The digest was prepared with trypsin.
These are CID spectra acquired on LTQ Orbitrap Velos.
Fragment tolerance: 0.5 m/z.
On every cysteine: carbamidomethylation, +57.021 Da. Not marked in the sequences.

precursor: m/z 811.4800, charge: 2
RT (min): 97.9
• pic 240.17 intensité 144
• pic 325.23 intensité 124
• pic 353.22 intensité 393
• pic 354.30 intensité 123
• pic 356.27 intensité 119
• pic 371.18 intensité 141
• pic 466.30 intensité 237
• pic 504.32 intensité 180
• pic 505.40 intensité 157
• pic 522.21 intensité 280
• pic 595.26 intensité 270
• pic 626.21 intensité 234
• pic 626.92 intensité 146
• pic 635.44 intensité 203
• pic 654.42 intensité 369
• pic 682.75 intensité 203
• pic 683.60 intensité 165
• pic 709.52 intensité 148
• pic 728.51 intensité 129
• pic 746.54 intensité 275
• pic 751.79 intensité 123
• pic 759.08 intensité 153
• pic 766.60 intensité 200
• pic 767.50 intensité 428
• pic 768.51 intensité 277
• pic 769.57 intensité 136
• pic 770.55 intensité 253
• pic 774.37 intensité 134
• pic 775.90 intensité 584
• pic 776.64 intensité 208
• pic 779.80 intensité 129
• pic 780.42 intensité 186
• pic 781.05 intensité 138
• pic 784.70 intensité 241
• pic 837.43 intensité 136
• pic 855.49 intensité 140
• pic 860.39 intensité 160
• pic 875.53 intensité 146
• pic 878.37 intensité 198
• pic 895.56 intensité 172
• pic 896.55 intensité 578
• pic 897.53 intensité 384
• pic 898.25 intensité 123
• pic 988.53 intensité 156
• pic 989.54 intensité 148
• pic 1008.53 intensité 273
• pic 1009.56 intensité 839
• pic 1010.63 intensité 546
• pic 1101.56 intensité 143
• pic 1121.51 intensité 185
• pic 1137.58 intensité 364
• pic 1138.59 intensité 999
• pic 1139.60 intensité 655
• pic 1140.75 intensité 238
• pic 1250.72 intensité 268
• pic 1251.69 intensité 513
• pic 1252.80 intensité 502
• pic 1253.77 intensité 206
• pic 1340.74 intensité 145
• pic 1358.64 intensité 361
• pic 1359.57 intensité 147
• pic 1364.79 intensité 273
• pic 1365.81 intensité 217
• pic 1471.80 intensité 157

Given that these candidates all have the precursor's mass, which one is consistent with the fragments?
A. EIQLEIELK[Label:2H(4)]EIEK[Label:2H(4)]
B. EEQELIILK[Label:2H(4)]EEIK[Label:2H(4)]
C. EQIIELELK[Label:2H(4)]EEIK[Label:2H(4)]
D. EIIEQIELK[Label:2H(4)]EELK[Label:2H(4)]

C, namely EQIIELELK[Label:2H(4)]EEIK[Label:2H(4)]. b and y ions with a match: 13 for A, 8 for B, 16 for C and 12 for D.

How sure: almost certain
Peak labels:
mz,ion
371.18,b3
504.32,y4-H2O
522.21,y4
595.26,b5-H2O
654.42,y5
767.50,y6
768.51,y6 M+1
837.43,b7-H2O
855.49,b7
896.55,y7
897.53,y7 M+1
1009.56,y8
1010.63,y8 M+1
1138.59,y9
1139.60,y9 M+1
1251.69,y10
1252.80,y10 M+1
1340.74,b11-H2O
1358.64,b11
1359.57,b11 M+1
1364.79,y11
1365.81,y11 M+1
1471.80,b12